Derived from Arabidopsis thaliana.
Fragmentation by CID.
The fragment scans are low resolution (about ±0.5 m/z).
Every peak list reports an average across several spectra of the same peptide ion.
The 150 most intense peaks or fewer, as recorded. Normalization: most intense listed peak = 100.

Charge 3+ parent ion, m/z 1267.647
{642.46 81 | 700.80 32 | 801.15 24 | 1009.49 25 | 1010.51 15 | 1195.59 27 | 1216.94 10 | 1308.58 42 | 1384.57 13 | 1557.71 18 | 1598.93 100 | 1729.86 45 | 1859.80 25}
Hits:
1. [+304.2054]-YRPAVPILSVVVPVFTSDTFNWSC[+57.0215]SDESPAR, low, 60%
Peak identities:
mz,ion
642.46,b9-H2O++
700.80,b10++
1308.58,y11
1598.93,b12
1729.86,b28++
1859.80,y16